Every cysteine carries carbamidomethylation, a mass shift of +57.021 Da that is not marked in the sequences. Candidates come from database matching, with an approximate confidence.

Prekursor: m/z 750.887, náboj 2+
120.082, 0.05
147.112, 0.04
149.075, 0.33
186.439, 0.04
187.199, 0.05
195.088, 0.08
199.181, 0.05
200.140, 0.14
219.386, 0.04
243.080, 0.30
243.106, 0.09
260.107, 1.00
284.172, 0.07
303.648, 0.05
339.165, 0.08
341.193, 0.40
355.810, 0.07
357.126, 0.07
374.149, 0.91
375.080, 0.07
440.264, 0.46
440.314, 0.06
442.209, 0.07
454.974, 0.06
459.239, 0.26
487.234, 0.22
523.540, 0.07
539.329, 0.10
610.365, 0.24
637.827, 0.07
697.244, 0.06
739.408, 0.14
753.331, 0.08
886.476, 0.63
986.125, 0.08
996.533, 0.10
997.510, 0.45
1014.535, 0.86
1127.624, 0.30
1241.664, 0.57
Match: MQNIQFEAVVGHK - very strong
Intensity explained: 83%
Backbone bonds with an ion: 11 of 12
Taxon: Homo sapiens
Observed mass: 1499.759 Da
Residues the ladder does not order: M1-Q2
Fragment matches: 120.082 = imm(F), 147.112 = y1, 195.088 = internal GH, 243.080 = b2-NH3, 243.106 = internal QN, 260.107 = b2, 284.172 = y2, 341.193 = y3, 357.126 = b3-NH3, 374.149 = b3, 440.264 = y4, 459.239 = a4, 487.234 = b4, 539.329 = y5, 610.365 = y6, 739.408 = y7, 886.476 = y8, 996.533 = y9-H2O, 997.510 = y9-NH3, 1014.535 = y9, 1127.624 = y10, 1241.664 = y11

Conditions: Sample origin: Homo sapiens. Cleavage enzyme: trypsin. Note that fragmentation was by HCD.